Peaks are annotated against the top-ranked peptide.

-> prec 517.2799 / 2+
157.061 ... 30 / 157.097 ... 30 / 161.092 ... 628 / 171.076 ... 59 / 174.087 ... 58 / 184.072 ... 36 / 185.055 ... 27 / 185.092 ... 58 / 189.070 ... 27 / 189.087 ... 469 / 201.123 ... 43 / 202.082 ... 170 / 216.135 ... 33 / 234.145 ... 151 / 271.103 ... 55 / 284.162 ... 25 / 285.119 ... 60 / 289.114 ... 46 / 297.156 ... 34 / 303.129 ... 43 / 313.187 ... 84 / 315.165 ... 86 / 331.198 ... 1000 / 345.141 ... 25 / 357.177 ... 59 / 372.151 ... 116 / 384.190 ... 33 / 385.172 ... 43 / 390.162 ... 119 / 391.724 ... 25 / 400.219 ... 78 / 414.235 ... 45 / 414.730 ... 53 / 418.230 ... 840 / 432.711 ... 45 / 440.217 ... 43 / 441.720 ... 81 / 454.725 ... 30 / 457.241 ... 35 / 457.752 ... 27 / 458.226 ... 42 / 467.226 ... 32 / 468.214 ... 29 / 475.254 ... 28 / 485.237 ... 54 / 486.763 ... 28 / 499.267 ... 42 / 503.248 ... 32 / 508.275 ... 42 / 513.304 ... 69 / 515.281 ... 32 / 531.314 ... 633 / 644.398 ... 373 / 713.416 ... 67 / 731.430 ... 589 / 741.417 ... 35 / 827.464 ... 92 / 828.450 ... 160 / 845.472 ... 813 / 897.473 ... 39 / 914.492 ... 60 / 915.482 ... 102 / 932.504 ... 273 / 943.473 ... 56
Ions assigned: 157.10: internal SP-CO, 161.09: a2, 171.08: b2-H2O, 174.09: internal SN-CO, 184.07: internal SN-H2O, 185.09: internal SP, 189.09: b2, 201.12: internal SL, 202.08: internal SN, 216.14: y2-H2O, 234.15: y2, 271.10: internal SNS-H2O, 285.12: b3-H2O, 289.11: internal SNS, 297.16: internal NSL-H2O, 303.13: b3, 313.19: y3-H2O, 315.17: internal NSL, 331.20: y3, 372.15: b4-H2O, 390.16: b4, 400.22: y4-H2O, 414.24: y8-H2O 2+, 414.73: y8-NH3 2+, 418.23: y4, 457.75: y9-H2O 2+, 475.25: a5, 485.24: b5-H2O, 503.25: b5, 508.28: p-H2O 2+, 513.30: y5-H2O, 531.31: y5, 644.40: y6, 713.42: y7-H2O, 731.43: y7, 827.46: y8-H2O, 828.45: y8-NH3, 845.47: y8, 914.49: y9-H2O, 915.48: y9-NH3, 932.50: y9
Rank 1: TSNSLLSPSK, probability 0.99
PTMs: none; Molecular formula: C43H76N12O17; Monoisotopic mass: 1032.5451 Da; Precursor error: +0.1 ppm; Bonds covered: 8 of 9; Protein: Flavocytochrome C sulfide dehydrogenase (dhsU, O66598); Residues: 32-41; Organism: Aquifex aeolicus; Measured neutral mass: 1032.545 Da

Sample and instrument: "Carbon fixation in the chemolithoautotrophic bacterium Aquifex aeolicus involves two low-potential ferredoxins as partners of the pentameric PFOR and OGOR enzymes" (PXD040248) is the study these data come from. The sample was sourced from Aquifex aeolicus. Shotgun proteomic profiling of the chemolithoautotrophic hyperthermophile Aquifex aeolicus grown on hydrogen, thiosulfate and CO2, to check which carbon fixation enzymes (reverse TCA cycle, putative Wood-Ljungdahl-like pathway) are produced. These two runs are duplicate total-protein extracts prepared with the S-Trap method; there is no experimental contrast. The digesting enzyme was trypsin. Instrument and fragmentation method: Q Exactive, HCD.